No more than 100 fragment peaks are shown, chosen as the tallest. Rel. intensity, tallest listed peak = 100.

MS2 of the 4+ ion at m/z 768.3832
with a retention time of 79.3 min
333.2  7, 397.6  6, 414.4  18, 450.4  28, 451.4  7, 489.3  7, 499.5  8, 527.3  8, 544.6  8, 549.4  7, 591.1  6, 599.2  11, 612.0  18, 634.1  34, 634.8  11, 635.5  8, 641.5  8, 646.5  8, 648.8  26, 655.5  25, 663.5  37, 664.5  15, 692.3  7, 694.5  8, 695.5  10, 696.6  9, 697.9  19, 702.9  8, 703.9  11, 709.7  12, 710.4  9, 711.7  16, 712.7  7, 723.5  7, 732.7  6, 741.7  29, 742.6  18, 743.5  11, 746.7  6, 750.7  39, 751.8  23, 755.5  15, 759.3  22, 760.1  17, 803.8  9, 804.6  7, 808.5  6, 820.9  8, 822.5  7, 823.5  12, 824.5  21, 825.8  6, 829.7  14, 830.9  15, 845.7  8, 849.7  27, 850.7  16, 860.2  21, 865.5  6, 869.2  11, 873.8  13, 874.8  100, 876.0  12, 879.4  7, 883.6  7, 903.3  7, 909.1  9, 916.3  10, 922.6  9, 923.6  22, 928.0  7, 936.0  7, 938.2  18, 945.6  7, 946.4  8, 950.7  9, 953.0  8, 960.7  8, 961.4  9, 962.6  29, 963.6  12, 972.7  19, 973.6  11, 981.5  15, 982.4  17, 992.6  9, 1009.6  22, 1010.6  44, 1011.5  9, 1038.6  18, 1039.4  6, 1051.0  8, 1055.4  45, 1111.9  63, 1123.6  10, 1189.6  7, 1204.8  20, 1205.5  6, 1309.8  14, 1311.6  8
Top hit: SYRPGPGGGPGPAAGAALPDQSFLWNVFQR
Estimated confidence: 0.90
Theoretical neutral mass: 3069.5209 Da
Mass error: -5.6 ppm
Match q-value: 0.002
Protein match: Programmed cell death protein 6 (Pdcd6, P12815)
Taxon: Mus musculus
Cleavage: one end was not made by the enzyme
Residues whose order the peaks leave open: S1-A13, G15-A17, L18-Q21, F28-R30
Peak annotations:
- 450.4: y(3)
- 451.4: y(3) iso1
- 549.4: y(4)
- 612.0: b(14)(2+)
- 641.5: b(6)-NH3
- 646.5: y(5)-NH3
- 663.5: y(5)
- 664.5: y(5) iso1
- 711.7: b(17)(2+)
- 755.5: b(8)-NH3
- 825.8: y(13)(2+)
- 849.7: y(6)
- 850.7: y(6) iso1
- 938.2: b(21)(2+)
- 945.6: y(7)-NH3
- 960.7: y(17)(2+)
- 962.6: y(7)
- 963.6: y(7) iso1
- 981.5: b(22)(2+)
- 1055.4: b(23)(2+)
- 1111.9: b(24)(2+)
- 1204.8: b(25)(2+) or b(14)-H2O

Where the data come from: Sample origin: Mus musculus. The sample: run type: fraction series; material: brain; extract: whole proteome, in-gel tryptic digest; fraction: 11. Cleaved with trypsin. The instrument in this experiment was LTQ Orbitrap; ions were fragmented by CID. Expect fragment mass errors of up to 0.5 m/z.